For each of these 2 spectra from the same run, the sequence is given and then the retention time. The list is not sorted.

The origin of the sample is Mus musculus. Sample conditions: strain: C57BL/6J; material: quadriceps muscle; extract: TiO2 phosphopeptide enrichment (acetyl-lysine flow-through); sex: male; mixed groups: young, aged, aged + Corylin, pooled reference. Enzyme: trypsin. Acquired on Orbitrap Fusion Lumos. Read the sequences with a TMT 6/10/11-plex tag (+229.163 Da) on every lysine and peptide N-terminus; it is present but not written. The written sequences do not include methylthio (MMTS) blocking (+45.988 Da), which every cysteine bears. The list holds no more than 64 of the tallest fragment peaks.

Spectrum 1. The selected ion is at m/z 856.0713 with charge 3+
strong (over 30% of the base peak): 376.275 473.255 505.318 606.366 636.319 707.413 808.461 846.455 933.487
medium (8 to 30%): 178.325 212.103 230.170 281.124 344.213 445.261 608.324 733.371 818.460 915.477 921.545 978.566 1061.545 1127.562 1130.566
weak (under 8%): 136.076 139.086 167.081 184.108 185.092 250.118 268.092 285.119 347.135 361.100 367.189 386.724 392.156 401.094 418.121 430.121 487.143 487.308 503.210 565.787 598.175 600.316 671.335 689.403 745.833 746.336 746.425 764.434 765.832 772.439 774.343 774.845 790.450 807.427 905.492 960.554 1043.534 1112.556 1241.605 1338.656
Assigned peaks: 376.275 is y1, 505.318 is y2, 606.366 is y3, 707.413 is y4, 808.461 is y5, 921.545 is y6, 978.566 is y7, 1127.562 is y8, 1241.605 is y9, 1338.656 is y10, 344.213 is b1, 473.255 is b2, 636.319 is b3, 733.371 is b4, 846.455 is b5, 933.487 is b6, 1061.545 is b7, 487.308 is y2-H2O, 689.403 is y4-H2O, 790.450 is y5-H2O, 960.554 is y7-H2O, 915.477 is b6-H2O, 1043.534 is b7-H2O, 1130.566 is b8-H3PO4, 445.261 is a2, 608.324 is a3, 818.460 is a5, 905.492 is a6, 184.108 is PN-CO internal, 212.103 is PN internal, 361.100 is PNC internal, 418.121 is PNCG internal, 136.076 is immonium Y, 230.170 is intact tag
Peptide: NEYPLSQS(+79.97)PNCGITTTEK, firm, 99%
Retention time: 58.8 min

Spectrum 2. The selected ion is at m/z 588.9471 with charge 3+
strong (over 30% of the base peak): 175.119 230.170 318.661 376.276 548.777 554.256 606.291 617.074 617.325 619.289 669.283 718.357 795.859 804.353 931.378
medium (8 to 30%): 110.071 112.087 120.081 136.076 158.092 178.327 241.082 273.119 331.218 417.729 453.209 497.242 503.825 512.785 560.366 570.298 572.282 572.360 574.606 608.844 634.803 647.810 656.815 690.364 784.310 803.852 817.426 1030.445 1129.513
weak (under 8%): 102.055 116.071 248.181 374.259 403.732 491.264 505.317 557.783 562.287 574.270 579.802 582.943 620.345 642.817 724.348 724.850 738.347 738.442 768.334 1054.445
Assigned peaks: 175.119 is y1, 453.209 is y3, 554.256 is y4, 669.283 is y5, 784.310 is y6, 931.378 is y7, 1030.445 is y8, 1129.513 is y9, 331.218 is b1, 318.661 is b3 2+, 417.729 is b5 2+, 491.264 is b6 2+, 548.777 is b7 2+, 606.291 is b8 2+, 656.815 is b9 2+, 738.347 is b10 2+, 795.859 is b11 2+, 158.092 is y1-NH3, 273.119 is y2-NH3, 634.803 is y10-NH3 2+, 619.289 is b3-NH3, 718.357 is b4-NH3, 817.426 is b5-NH3, 647.810 is b9-H2O 2+, 582.943 is precursor-H2O 3+, 112.087 is immonium R-NH3, 120.081 is immonium F, 136.076 is immonium Y, 230.170 is intact tag
Peptide: TCRVVFDDTYDR, firm, 99%
Retention time: 54.8 min